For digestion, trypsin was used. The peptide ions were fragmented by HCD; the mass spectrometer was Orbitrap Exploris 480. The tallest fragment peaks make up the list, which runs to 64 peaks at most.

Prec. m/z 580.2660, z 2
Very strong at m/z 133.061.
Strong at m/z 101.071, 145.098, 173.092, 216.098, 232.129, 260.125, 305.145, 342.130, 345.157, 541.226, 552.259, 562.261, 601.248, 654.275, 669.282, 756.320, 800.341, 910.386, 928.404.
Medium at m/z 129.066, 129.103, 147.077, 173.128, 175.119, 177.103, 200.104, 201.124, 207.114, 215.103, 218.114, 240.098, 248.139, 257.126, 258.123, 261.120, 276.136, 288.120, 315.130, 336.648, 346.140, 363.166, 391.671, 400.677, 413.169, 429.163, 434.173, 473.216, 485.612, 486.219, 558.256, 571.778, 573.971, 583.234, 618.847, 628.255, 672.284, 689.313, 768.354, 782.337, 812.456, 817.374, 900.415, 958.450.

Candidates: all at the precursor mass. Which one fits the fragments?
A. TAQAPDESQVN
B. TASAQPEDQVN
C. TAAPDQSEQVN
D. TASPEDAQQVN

D - TASPEDAQQVN.

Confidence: secure
Assigned peaks: 133.061 (y1) | 232.129 (y2) | 900.415 (y8) | 173.092 (b2) | 260.125 (b3) | 486.219 (b5) | 601.248 (b6) | 672.284 (b7) | 800.341 (b8) | 928.404 (b9) | 215.103 (y2-NH3) | 583.234 (b6-H2O) | 654.275 (b7-H2O) | 782.337 (b8-H2O) | 910.386 (b9-H2O) | 145.098 (a2) | 315.130 (internal-DAQ) | 342.130 (internal-PED) | 413.169 (internal-PEDA) | 429.163 (internal-SPED) | 541.226 (internal-PEDAQ) | 669.282 (internal-PEDAQQ) | 101.071 (Imm-Q)